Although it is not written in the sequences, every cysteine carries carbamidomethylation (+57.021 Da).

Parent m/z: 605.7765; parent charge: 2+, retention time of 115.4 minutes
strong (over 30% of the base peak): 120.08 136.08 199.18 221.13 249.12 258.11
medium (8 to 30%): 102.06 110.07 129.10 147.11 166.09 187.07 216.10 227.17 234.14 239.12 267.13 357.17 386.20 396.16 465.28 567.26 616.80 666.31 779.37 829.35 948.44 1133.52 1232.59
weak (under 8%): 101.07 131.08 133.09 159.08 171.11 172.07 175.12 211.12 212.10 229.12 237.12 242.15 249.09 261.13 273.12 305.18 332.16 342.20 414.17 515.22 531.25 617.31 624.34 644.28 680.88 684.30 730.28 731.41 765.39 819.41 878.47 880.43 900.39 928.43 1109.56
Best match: TFYTGGGLM[Oxidation]TF (99%)
Mods: oxidation on M9
Elemental formula: C56H79N11O17S
Error: +0.7 ppm
Share of listed intensity explained: 38%
Cleavages seen: 5 of 10
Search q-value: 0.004
From protein: Rotenone-insensitive NADH-ubiquinone oxidoreductase, mitochondrial (NDI1, P32340)
Position in protein: 465-475
Taxon: Saccharomyces cerevisiae
Neutral mass: 1209.538 Da
Specificity: one end was not made by the enzyme
Fragment assignments: imm(F) 120.08, imm(Y) 136.08, y1 166.09, int GGG 172.07, int TGG 216.10, a2 221.13, b2 249.12, y2 267.13, int TGGG 273.12, y3-18 396.16, y3 414.17, b7 684.30, b8-18 779.37

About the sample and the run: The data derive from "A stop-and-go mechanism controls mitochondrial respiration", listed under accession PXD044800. Organism of origin: Saccharomyces cerevisiae. Conditions of this sample: material: mitochondria. Digestion protease: trypsin. Source instrument: Orbitrap Exploris 480.